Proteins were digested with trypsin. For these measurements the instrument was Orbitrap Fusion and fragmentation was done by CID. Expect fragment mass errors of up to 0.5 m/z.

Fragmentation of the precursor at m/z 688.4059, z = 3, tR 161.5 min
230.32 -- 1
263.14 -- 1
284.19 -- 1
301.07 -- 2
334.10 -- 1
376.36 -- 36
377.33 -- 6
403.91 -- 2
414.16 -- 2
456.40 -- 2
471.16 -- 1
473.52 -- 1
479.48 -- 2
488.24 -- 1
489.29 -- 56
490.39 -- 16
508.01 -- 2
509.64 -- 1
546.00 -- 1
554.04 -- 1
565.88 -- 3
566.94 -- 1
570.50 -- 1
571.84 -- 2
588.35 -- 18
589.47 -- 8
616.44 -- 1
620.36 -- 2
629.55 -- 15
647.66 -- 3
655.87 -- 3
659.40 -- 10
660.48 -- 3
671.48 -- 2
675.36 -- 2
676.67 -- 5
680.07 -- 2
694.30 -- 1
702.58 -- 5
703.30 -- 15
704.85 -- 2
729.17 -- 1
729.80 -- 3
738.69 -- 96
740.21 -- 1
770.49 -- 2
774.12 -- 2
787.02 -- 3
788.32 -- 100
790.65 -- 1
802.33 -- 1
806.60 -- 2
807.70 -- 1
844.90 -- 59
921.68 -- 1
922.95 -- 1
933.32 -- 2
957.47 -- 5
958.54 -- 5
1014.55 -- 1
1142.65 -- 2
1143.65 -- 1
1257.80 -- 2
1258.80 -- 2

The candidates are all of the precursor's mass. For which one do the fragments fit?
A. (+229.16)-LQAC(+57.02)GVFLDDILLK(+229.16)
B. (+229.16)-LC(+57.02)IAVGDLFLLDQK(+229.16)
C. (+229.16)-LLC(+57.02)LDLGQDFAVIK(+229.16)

(+229.16)-LLC(+57.02)LDLGQDFAVIK(+229.16) (C). Matched b and y fragment ions: 5 for A, 3 for B and 16 for C.

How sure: 99%
Assigned peaks: [(376.36, "y1"), (377.33, "y1 isotope"), (456.40, "b2"), (489.29, "y2"), (490.39, "y2 isotope"), (571.84, "b8++"), (588.35, "y3"), (589.47, "y3 isotope"), (629.55, "b9++"), (659.40, "y4"), (660.48, "y4 isotope"), (703.30, "b10++"), (738.69, "b11++"), (788.32, "b12++"), (844.90, "b13++"), (957.47, "b6"), (1014.55, "b7"), (1257.80, "b9")]